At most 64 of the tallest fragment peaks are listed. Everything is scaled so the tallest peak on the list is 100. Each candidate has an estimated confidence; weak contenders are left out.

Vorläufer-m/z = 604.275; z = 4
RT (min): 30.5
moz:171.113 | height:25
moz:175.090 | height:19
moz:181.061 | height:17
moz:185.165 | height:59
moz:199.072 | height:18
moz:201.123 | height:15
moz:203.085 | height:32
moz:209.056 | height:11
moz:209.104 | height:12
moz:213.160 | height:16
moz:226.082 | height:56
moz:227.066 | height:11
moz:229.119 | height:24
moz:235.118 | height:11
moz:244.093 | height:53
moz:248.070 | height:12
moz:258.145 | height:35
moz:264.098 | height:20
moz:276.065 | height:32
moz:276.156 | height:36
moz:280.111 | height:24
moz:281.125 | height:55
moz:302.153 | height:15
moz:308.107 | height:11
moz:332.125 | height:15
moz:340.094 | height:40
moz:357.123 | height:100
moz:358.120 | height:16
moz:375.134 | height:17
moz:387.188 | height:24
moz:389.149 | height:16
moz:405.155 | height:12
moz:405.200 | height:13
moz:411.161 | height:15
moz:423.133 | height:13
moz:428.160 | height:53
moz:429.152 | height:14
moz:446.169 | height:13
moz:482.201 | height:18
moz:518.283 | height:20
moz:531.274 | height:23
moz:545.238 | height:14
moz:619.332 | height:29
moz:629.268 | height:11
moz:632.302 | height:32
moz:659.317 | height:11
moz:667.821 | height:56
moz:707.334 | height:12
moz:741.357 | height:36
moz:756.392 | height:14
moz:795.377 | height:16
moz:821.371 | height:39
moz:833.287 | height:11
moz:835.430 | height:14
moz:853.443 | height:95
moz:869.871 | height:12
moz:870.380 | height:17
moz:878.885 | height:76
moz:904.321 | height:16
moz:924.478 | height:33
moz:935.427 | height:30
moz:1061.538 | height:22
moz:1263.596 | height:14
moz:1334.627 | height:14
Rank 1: ENMAVIDC[Carbamidomethyl]FASDHAPHTLEEK (99%)
Modified residues: carbamidomethylation on C8; Molecular formula: C102H156N28O36S2; Monoisotopic mass: 2413.0678 Da; Explained intensity: 82%; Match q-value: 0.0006; From protein: Multifunctional protein CAD (CAD, P27708); Protein positions: 1675-1695; Protein's organism: Homo sapiens; Termini: one end was not made by the enzyme; Stretches of unproven order: E1-N2, S11-D12, E20-K21
Peak identities:
moz:171.113 | height:25 | assignment:int. AV
moz:175.090 | height:19 | assignment:int. MA-28
moz:181.061 | height:17 | assignment:?
moz:185.165 | height:59 | assignment:int. VI-28
moz:199.072 | height:18 | assignment:?
moz:201.123 | height:15 | assignment:int. ID-28
moz:203.085 | height:32 | assignment:int. MA
moz:209.056 | height:11 | assignment:?
moz:209.104 | height:12 | assignment:int. HA
moz:213.160 | height:16 | assignment:int. VI
moz:226.082 | height:56 | assignment:b2-18
moz:227.066 | height:11 | assignment:b2-17
moz:229.119 | height:24 | assignment:int. ID
moz:235.118 | height:11 | assignment:int. PH
moz:244.093 | height:53 | assignment:b2
moz:248.070 | height:12 | assignment:int. DC[Carbamidomethyl]-28
moz:258.145 | height:35 | assignment:y2-18
moz:264.098 | height:20 | assignment:?
moz:276.065 | height:32 | assignment:int. DC[Carbamidomethyl]
moz:276.156 | height:36 | assignment:y2
moz:280.111 | height:24 | assignment:int. C[Carbamidomethyl]F-28
moz:281.125 | height:55 | assignment:?
moz:302.153 | height:15 | assignment:int. MAV
moz:308.107 | height:11 | assignment:int. C[Carbamidomethyl]F
moz:332.125 | height:15 | assignment:?
moz:340.094 | height:40 | assignment:?
moz:357.123 | height:100 | assignment:b3-18
moz:358.120 | height:16 | assignment:?
moz:375.134 | height:17 | assignment:b3
moz:387.188 | height:24 | assignment:y3-18
moz:389.149 | height:16 | assignment:int. IDC[Carbamidomethyl]
moz:405.155 | height:12 | assignment:?
moz:405.200 | height:13 | assignment:y3
moz:411.161 | height:15 | assignment:int. ASDH
moz:423.133 | height:13 | assignment:int. DC[Carbamidomethyl]F
moz:428.160 | height:53 | assignment:b4-18
moz:429.152 | height:14 | assignment:?
moz:446.169 | height:13 | assignment:b4
moz:482.201 | height:18 | assignment:?
moz:518.283 | height:20 | assignment:y4
moz:531.274 | height:23 | assignment:y9(2+)
moz:545.238 | height:14 | assignment:b5
moz:619.332 | height:29 | assignment:y5
moz:629.268 | height:11 | assignment:?
moz:632.302 | height:32 | assignment:y11(2+)
moz:659.317 | height:11 | assignment:?
moz:667.821 | height:56 | assignment:y12(2+)
moz:707.334 | height:12 | assignment:int. PHTLEE
moz:741.357 | height:36 | assignment:y13(2+)
moz:756.392 | height:14 | assignment:y6
moz:795.377 | height:16 | assignment:?
moz:821.371 | height:39 | assignment:y14(2+)
moz:833.287 | height:11 | assignment:?
moz:835.430 | height:14 | assignment:y7-18
moz:853.443 | height:95 | assignment:y7
moz:869.871 | height:12 | assignment:y15-18(2+)
moz:870.380 | height:17 | assignment:y15-17(2+)
moz:878.885 | height:76 | assignment:y15(2+)
moz:904.321 | height:16 | assignment:?
moz:924.478 | height:33 | assignment:y8
moz:935.427 | height:30 | assignment:y16(2+)
moz:1061.538 | height:22 | assignment:y9
moz:1263.596 | height:14 | assignment:y11
moz:1334.627 | height:14 | assignment:y12

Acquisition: Species of origin: Homo sapiens. Sample details: strain: HEK293T; material: cell lysate; genotype: overexpression of Flag-tagged CAD; treatment: HSV-1 infection. Digested with trypsin. Spectra were acquired by HCD fragmentation; the instrument was Q Exactive.